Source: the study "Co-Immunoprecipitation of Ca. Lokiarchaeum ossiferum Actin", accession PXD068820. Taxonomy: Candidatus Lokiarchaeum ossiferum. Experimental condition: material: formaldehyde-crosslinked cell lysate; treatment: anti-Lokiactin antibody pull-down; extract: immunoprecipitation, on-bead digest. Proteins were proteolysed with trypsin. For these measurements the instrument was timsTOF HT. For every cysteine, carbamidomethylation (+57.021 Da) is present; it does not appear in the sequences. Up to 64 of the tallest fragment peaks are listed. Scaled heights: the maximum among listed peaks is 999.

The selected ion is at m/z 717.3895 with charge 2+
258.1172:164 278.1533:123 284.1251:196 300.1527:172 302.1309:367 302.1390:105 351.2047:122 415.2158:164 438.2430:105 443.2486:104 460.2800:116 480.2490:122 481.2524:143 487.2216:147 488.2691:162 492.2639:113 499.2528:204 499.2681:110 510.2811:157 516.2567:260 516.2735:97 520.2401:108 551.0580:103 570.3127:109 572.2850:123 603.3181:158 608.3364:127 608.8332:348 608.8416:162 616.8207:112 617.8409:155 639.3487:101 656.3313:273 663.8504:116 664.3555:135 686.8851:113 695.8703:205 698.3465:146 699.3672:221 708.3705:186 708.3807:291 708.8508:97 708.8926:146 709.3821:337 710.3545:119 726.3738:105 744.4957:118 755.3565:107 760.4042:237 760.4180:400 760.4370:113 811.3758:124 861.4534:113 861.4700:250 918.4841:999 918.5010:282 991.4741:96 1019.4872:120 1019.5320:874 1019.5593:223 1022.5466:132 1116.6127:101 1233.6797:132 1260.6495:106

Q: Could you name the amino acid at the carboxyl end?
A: K = lysine.

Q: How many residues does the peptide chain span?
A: The peptide is 14 residues long.

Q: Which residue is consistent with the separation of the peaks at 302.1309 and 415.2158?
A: For a gap of 113.0849, the match is leucine or isoleucine (L/I), with residue mass 113.0841.

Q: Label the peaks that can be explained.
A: y4 460.2800 | y7 +AQT 760.4180 | y8 +T 861.4700 | y9 +G 918.4841 | y10 +T 1019.5320 | y10++ 510.2811 | y12 +TL 1233.6797 | b3 +AET 302.1309 | b4 +L 415.2158 | b5 +T 516.2735 | y4-NH3 443.2486 | y12-H2O++ 608.3364 | y12-NH3++ 608.8332 | b3-H2O 284.1251 | b7-H2O 656.3313 | a5 488.2691 | p-H2O++ 708.3705 | p-NH3++ 708.8508 | y12-H2O++ M+1 608.8416

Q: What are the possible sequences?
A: AETLTGTAQTALEK
Probability: 0.90

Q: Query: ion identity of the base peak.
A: The ion y9 gives the peak at m/z 918.4841; it corresponds to the last 9 residues (GTAQTALEK), charge 1+.